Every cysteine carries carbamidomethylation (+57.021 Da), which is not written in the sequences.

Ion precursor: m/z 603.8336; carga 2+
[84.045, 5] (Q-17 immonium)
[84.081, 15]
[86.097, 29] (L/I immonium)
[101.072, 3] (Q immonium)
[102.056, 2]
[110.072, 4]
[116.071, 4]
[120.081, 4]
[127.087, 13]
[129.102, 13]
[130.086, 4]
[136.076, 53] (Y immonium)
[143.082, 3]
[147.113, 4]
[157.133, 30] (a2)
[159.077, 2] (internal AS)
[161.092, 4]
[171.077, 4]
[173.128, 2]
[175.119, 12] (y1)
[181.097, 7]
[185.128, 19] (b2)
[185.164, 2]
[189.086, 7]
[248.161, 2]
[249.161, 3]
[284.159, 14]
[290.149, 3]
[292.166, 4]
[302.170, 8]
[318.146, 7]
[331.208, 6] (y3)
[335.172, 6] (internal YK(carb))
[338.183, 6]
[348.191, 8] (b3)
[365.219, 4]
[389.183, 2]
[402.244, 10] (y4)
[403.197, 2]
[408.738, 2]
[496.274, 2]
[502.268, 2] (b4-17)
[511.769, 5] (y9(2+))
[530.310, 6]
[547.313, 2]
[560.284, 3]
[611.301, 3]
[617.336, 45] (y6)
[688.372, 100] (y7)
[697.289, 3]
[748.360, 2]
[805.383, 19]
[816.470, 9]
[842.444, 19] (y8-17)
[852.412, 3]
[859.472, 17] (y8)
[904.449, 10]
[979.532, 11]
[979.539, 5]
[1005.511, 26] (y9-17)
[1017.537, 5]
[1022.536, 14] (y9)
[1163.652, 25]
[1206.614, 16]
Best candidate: ALYK(carb)ASQAGVR
Conf.: fairly high, 90%
Theoretical neutral mass: 1205.6517 Da
Precursor error: +0.8 ppm
Explained intensity: 60%
Residues the ladder does not order: A1-L2, S6-Q7, G9-V10

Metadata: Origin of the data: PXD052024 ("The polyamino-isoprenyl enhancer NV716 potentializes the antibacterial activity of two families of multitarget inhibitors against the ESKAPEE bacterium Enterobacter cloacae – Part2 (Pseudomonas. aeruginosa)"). organism=Pseudomonas aeruginosa BWHPSA046. Sample details: strain: PAO1; material: total cell lysate; extract: streptavidin enrichment of desthiobiotin-clicked proteins. Digestion enzyme: trypsin. Instrument: Q Exactive Plus. Multiply charged fragments may be listed at their singly charged m/z, since the data were charge-deconvoluted.